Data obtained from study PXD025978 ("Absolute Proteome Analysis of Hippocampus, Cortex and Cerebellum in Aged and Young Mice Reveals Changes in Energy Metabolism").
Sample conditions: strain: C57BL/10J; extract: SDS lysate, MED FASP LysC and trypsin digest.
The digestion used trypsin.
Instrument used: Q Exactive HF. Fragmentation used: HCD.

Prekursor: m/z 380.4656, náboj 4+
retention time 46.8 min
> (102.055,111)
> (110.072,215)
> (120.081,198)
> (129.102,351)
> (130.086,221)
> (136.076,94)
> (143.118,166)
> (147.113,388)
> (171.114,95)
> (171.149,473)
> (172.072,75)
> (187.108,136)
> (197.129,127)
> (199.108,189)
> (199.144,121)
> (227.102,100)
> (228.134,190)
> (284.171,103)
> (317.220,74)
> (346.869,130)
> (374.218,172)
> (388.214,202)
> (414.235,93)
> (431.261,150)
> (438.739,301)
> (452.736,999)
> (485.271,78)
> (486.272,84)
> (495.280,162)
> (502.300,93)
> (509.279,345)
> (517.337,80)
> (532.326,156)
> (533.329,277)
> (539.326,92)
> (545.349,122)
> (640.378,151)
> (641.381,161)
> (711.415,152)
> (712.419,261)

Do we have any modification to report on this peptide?
No.

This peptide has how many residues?
Peptide length = 13 residues.

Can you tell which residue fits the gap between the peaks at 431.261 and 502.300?
Gap 71.039: alanine (A), residue mass 71.037.

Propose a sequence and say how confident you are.
1. REYRGLELANGIK 99%

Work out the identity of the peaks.
452.74 b7^2 | 147.11 y1 | 129.10 y1-H2O | 509.28 b8^2 | 130.09 y1-NH3 | 388.21 b6^2 | 431.26 y4 | 102.06 immonium E | 136.08 immonium Y | 414.24 y4-NH3 | 502.30 y5 | 485.27 y5-NH3 | 317.22 y3

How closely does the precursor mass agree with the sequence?
Theory gives m/z 380.4651; the error is then +1.2 ppm.